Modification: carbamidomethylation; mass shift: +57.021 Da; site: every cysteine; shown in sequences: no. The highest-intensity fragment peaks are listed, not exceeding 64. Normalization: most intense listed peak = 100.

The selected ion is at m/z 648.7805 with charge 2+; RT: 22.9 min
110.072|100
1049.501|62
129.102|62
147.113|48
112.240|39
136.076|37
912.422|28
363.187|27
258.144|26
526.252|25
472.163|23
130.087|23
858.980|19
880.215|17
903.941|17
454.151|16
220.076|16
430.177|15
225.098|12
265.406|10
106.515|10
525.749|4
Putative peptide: CSHSIADYSEK (confidence 0.99)
Mods: only the fixed ones
Molecular formula: C53H81N15O21S
Theoretical neutral mass: 1295.5452 Da
Explained intensity: 79%
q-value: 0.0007
Protein match: Malate dehydrogenase (TPE_1890, S6A8T0)
Position in protein: 396-406
Peak labels:
110.072|100 immonium H
1049.501|62 y9+
129.102|62 y1-H2O+
147.113|48 y1+
112.240|39 ?
136.076|37 immonium Y
912.422|28 y8+
363.187|27 y3+
258.144|26 y2-H2O+
526.252|25 y4+
472.163|23 b4+
130.087|23 y1-NH3+
858.980|19 ?
880.215|17 ?
903.941|17 ?
454.151|16 b4-H2O+
220.076|16 a2+
430.177|15 ?
225.098|12 internal-SH
265.406|10 ?
106.515|10 ?
525.749|4 ?

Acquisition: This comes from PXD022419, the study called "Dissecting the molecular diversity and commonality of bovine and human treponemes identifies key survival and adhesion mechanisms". Protein cleavage by trypsin. The mass spectrometer used for acquisition was Q Exactive.